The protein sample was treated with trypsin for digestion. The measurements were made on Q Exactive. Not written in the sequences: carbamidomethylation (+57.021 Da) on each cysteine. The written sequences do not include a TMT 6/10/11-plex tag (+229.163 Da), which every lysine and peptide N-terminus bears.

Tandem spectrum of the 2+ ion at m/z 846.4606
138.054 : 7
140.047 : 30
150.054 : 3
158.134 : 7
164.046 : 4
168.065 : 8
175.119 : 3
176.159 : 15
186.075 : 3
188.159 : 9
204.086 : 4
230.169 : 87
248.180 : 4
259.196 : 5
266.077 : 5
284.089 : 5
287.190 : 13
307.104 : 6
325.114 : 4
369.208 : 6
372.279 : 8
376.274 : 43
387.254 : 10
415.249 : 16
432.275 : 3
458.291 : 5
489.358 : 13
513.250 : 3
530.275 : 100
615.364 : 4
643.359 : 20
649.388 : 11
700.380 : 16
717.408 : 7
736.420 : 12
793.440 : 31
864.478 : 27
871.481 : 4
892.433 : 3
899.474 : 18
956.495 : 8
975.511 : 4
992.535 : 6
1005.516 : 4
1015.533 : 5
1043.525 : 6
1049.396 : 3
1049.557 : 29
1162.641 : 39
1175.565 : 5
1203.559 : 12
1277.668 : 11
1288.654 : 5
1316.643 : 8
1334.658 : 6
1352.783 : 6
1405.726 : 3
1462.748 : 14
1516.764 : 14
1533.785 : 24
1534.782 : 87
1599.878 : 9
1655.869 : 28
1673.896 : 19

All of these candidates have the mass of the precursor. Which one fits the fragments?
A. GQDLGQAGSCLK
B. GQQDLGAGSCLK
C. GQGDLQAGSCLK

Candidate A.

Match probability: 99%
Peak identities:
m/z 230.169: whole tag
m/z 259.196: a1
m/z 287.190: b1
m/z 376.274: y1
m/z 387.254: a2
m/z 415.249: b2
m/z 489.358: y2
m/z 513.250: b3-NH3
m/z 530.275: b3
m/z 615.364: a4
m/z 643.359: b4
m/z 649.388: y3
m/z 700.380: b5
m/z 736.420: y4
m/z 793.440: y5
m/z 864.478: y6
m/z 871.481: a7
m/z 899.474: b7
m/z 956.495: b8
m/z 975.511: y7-NH3
m/z 992.535: y7
m/z 1015.533: a9
m/z 1043.525: b9
m/z 1049.557: y8
m/z 1162.641: y9
m/z 1175.565: a10
m/z 1203.559: b10
m/z 1277.668: y10
m/z 1288.654: a11
m/z 1316.643: b11
m/z 1405.726: y11